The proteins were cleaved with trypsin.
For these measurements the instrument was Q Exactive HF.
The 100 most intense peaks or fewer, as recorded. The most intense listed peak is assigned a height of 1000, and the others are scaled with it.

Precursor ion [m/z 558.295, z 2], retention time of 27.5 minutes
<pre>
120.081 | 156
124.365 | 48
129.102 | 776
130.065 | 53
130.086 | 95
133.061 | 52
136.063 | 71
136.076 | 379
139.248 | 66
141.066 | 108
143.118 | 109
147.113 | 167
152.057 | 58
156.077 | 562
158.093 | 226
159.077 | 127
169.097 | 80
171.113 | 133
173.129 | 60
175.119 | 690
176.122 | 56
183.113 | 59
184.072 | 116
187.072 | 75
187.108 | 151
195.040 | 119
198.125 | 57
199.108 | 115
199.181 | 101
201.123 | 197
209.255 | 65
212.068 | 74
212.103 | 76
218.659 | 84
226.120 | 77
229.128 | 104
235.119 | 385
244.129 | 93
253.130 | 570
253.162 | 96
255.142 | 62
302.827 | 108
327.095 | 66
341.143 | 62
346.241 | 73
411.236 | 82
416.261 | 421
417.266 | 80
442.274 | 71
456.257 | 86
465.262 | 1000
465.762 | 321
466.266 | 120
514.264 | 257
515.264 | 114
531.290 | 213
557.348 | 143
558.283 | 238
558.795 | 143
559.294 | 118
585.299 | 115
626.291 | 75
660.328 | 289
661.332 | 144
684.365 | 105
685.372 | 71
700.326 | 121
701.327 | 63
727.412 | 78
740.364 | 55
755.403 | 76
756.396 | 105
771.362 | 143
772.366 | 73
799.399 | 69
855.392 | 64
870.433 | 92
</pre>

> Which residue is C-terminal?
It is arginine (R).

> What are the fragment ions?
158.093 (y1-NH3), 159.077 (a2), 175.119 (y1), 176.122 (y1 iso1), 187.072 (b2), 229.128 (y2-NH3), 416.261 (y4), 417.266 (y4 iso1), 456.257 (b4), 465.262 (y8++), 465.762 (y8++ iso1), 466.266 (y8++ iso2), 514.264 (y5-NH3), 515.264 (y5-NH3 iso1), 531.290 (y5), 585.299 (b5), 660.328 (y6), 661.332 (y6 iso1), 700.326 (b6), 701.327 (b6 iso1), 771.362 (b7), 772.366 (b7 iso1), 799.399 (y7-NH3), 870.433 (b8)

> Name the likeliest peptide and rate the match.
ADLREDAVAR
Chance of being right: 95%

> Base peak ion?
The ion y8++ accounts for m/z 465.262: the last 8 residues (LREDAVAR), charge 2+.

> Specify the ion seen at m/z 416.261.
m/z 416.261, ion y4, the last 4 residues (AVAR), charge 1+.

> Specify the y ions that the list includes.
y1, y4, y5, y6 and y8.